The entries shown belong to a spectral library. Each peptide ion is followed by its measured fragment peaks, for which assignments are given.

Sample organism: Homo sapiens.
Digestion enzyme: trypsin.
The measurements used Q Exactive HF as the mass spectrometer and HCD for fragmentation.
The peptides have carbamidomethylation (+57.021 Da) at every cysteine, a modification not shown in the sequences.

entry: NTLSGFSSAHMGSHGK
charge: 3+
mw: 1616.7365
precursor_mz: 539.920
peaks:
  101.071: 26
  102.055: 10
  104.053: 39  # immonium M
  110.072: 69  # immonium H
  115.086: 7
  120.081: 39  # immonium F
  125.107: 11
  126.055: 7
  129.066: 13
  129.102: 62  # y1-H2O
  130.086: 39  # y1-NH3
  136.076: 18
  142.123: 44
  143.082: 19
  147.113: 28  # y1
  152.107: 25
  155.118: 7
  157.097: 9
  157.134: 15
  169.134: 12
  171.076: 18
  173.129: 100
  174.058: 9
  175.107: 11
  175.120: 8
  177.102: 17
  185.093: 22
  185.128: 7
  185.165: 11
  187.108: 17  # y2-NH3
  187.144: 70
  188.103: 42  # a2
  197.129: 26
  198.087: 14  # b2-H2O
  201.069: 11
  201.123: 39
  203.103: 14
  204.134: 15  # y2
  213.087: 7
  215.139: 34
  216.098: 35  # b2
  217.082: 8
  217.517: 21
  219.080: 14
  238.154: 7
  239.113: 8
  240.135: 14  # LSG-H2O internal
  244.130: 9
  244.165: 10
  247.075: 21
  258.143: 15  # LSG internal
  266.150: 8
  275.124: 12
  283.177: 9
  284.159: 21
  292.129: 7  # SGF internal
  298.176: 13
  311.171: 10  # b3-H2O
  356.672: 8
  363.187: 23
  447.217: 7
  462.256: 13
  477.221: 7
  485.246: 11  # y5
  499.727: 17  # y10 2+
  504.238: 23
  542.908: 7
  547.265: 11
  575.266: 23
  575.754: 13
  580.601: 10
  581.269: 9
  601.773: 17  # y12 2+
  616.288: 16  # y6
  619.303: 8
  644.282: 11
  645.287: 37  # y13 2+
  701.834: 15  # y14 2+
  702.325: 8
  704.382: 7
  712.336: 24
  712.813: 10
  713.322: 13
  748.347: 10
  753.343: 19  # y7
  763.338: 8
  813.860: 22
  824.376: 10  # y8
  827.367: 12
  833.425: 21
  870.405: 22
  876.393: 7
  911.415: 12  # y9
  919.934: 7
  948.452: 36
  998.458: 16
  999.441: 8
  1013.444: 17
  1150.509: 18
  1287.559: 7
ID confidence: secure